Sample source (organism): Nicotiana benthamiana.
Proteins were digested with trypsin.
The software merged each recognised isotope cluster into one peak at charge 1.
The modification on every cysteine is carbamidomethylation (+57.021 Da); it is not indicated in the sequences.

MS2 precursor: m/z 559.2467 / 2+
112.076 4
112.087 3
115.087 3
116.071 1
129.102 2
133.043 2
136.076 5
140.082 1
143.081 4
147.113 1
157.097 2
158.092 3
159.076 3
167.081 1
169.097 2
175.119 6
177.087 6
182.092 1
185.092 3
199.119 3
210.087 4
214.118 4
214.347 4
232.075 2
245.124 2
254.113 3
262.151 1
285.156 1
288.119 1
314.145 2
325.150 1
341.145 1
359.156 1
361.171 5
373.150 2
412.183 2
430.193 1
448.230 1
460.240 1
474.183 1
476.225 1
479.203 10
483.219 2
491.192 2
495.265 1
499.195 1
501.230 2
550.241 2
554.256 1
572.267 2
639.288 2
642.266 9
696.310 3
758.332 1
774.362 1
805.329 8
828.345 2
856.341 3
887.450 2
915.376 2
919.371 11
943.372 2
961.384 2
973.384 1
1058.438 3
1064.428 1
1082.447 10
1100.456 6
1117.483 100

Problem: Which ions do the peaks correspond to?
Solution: 112.09 (imm R-NH3) | 133.04 (imm C(cam)) | 136.08 (imm Y) | 158.09 (y1-NH3) | 175.12 (y1) | 199.12 (b1) | 245.12 (y2-NH3) | 262.15 (y2) | 448.23 (a3) | 476.23 (b3) | 479.20 (y4) | 550.24 (precursor-H2O²⁺) | 639.29 (b4) | 642.27 (y5) | 696.31 (b5) | 805.33 (y6) | 828.35 (a6) | 856.34 (b6) | 915.38 (a7) | 919.37 (y7) | 943.37 (b7) | 1117.48 (precursor)

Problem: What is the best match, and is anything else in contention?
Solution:
- [Acetyl]-RNYYGCSR (confidence 0.85)

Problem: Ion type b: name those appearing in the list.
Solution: b1, b3, b4, b5, b6 and b7.

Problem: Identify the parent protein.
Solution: Glycine-rich protein-like (LOC104213033, A0A1U7V2W8, Nicotiana sylvestris), residues 122 to 129 (not unique: other genes encoding it, 5).